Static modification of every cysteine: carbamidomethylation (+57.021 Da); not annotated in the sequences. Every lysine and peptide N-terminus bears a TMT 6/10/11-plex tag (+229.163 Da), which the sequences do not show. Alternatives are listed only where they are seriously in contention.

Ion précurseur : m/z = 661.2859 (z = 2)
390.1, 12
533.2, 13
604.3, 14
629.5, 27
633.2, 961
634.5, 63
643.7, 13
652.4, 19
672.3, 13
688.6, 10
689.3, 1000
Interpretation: CQDPPCCR, fairly high, 90%
Modified residues: only the fixed ones
Calculated mass: 1320.5576 Da
Precursor mass error: -0.3 ppm
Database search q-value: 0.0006
Source protein: dihydropyrimidine dehydrogenase (NADP(+)) (PAPYR_2780, A0ABQ8UP25)
Protein positions: 81-88
Taxon: Paratrimastix pyriformis
Precursor neutral mass: 1320.557 Da
Order taken from the database: C1-D3, P4-R8
Fragment ions: y5 (689.3), b3 (633.2)

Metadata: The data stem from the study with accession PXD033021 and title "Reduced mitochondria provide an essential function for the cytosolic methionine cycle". Sample source (organism): Paratrimastix pyriformis. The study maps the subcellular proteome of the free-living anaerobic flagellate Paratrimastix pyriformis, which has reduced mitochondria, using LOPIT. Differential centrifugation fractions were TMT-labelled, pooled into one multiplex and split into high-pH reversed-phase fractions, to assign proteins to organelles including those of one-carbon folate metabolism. The sample: material: cells; tmt channels: differential centrifugation subcellular fractions (LOPIT). Protease: trypsin. MS2 spectra: CID, acquired on Orbitrap Fusion. MS2 resolution: low (0.5 m/z tolerance).